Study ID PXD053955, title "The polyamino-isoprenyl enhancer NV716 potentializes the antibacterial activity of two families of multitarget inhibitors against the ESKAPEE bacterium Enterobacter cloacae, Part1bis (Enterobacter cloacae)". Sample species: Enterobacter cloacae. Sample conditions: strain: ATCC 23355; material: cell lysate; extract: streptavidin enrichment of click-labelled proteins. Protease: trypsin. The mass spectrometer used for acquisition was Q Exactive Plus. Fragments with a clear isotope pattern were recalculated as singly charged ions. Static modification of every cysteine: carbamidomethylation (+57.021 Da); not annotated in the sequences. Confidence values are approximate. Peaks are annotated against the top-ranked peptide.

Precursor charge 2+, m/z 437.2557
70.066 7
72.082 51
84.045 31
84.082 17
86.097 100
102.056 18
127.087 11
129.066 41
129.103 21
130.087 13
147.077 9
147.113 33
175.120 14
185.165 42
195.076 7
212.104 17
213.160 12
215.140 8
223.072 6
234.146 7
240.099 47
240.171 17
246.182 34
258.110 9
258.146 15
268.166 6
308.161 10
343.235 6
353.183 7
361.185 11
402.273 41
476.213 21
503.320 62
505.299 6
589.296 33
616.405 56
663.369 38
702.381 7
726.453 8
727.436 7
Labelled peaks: 72.082 imm. V; 84.045 imm. E-18; 84.082 imm. K-17; 86.097 imm. L/I; 102.056 a1; 129.103 y1-18; 130.087 y1-17; 147.113 y1; 215.140 int LT; 240.099 b2-18; 246.182 y2; 258.110 b2; 258.146 int TGV; 353.183 b3-18; 402.273 y4; 503.320 y5; 616.405 y6; 726.453 y7-18; 727.436 y7-17
ID: EQLTGVVK (99%)
Formula: C38H68N10O13
Precursor error: +0.1 ppm
Bond coverage: 5 of 7
Source protein: Low specificity L-threonine aldolase (ltaE, A0A7H8UIR6)
Position in protein: 318-325
Organism: Enterobacter cloacae
Order not fixed by the main ion series: E1-Q2, G5-V6